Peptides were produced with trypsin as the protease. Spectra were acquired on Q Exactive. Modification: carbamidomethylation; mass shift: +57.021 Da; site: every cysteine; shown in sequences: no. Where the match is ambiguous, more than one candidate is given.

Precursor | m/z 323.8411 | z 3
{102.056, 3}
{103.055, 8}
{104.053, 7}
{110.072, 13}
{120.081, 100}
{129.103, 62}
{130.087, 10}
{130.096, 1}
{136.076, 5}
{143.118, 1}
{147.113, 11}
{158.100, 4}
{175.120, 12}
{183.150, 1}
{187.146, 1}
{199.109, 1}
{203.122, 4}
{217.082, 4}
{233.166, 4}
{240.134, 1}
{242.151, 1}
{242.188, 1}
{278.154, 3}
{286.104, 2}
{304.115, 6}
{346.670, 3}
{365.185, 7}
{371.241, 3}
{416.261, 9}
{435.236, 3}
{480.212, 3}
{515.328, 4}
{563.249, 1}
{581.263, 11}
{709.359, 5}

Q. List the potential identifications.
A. FLKTDSMK - 99%

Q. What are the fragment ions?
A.
- 147.113: y1
- 278.154: y2
- 365.185: y3
- 480.212: y4
- 581.263: y5
- 709.359: y6
- 129.103: y1-H2O
- 130.087: y1-NH3
- 563.249: y5-H2O
- 346.670: y6-NH3^2+
- 371.241: b3-H2O
- 233.166: a2
- 217.082: TD internal
- 242.188: LK internal
- 286.104: TDS-H2O internal
- 304.115: TDS internal
- 104.053: immonium M
- 120.081: immonium F

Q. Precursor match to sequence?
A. With a calculated m/z of 323.8406, the error comes to +1.4 ppm.